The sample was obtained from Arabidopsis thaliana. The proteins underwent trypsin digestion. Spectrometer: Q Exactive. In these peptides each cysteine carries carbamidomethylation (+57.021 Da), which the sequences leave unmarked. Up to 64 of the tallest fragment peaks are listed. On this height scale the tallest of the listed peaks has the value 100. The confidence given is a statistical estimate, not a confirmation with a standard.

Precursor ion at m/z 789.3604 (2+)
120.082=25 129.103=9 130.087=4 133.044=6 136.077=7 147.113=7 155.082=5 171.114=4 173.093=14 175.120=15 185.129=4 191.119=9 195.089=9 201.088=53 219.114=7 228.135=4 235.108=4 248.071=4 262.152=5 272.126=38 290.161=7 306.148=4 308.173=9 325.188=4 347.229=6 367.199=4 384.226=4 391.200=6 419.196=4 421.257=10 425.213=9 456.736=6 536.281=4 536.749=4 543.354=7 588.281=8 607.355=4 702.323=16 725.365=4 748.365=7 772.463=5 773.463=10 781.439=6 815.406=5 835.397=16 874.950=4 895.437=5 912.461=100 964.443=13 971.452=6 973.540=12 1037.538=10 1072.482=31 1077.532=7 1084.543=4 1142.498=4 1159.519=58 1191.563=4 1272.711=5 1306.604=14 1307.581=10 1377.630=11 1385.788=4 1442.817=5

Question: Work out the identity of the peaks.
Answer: y1 at 175.120; y2 at 262.152; y3 at 425.213; y4 at 588.281; y5 at 702.323; y6 at 815.406; y7 at 912.461; y7++ at 456.736; y8 at 1072.482; y8++ at 536.749; y9 at 1159.519; y10 at 1306.604; y11 at 1377.630; b2 at 201.088; b3 at 272.126; b4 at 419.196; y7-NH3 at 895.437; y9-NH3 at 1142.498; a2 at 173.093; a4 at 391.200; int(AF-CO) at 191.119; int(AF) at 219.114; int(IN) at 228.135; int(FS) at 235.108; int(SC) at 248.071; int(AFS) at 306.148; int(PIN) at 325.188; imm F at 120.082; imm C(cam) at 133.044; imm Y at 136.077

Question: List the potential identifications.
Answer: AEAFSCPINYYSR, probability 99%